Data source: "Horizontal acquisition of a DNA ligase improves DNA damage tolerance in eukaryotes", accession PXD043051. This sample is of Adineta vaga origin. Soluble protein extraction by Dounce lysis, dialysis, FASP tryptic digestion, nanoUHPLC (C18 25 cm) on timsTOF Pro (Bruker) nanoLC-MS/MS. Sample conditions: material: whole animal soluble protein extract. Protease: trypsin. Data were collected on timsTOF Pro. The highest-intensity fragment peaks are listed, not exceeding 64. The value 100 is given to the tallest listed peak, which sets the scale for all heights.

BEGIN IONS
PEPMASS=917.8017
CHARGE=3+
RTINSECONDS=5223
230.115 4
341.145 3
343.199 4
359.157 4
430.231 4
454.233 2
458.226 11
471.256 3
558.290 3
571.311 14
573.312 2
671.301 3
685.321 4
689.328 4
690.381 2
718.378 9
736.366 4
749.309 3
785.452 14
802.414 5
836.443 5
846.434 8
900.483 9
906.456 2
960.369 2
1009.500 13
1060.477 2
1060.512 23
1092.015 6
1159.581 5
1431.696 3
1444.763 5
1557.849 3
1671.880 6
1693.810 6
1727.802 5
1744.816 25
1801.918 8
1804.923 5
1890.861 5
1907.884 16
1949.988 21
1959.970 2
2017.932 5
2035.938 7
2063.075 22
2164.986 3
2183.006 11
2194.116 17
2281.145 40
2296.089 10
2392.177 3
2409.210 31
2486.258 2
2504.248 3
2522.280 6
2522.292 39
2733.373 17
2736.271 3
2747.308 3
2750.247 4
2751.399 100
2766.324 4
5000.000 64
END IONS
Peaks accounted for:
y(6): 736.366
y(12): 1444.763
y(13) +L: 1557.849
y(14) +N: 1671.880
y(14)++: 836.443
y(16) +FM: 1949.988
y(17) +L: 2063.075
y(18) +M: 2194.116
y(19) +S: 2281.145
y(20) +Q: 2409.210
y(21) +L: 2522.292
b(2) +TQ: 230.115
b(3) +L: 343.199
b(4) +Q: 471.256
b(5) +S: 558.290
b(6) +M: 689.328
b(7) +L: 802.414
y(20)-NH3: 2392.177
b(4)-NH3: 454.233
p: 2751.399
Match: TQLQSMLFMNLEQRPVVFEDVAR (highly likely)
Calculated mass: 2750.3884 Da | Error: -1.9 ppm | Explained intensity: 47% | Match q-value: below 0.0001 | Observed mass: 2750.383 Da | Order not fixed by the main ion series: T1-Q2, F8-M9, E12-V17, F18-R23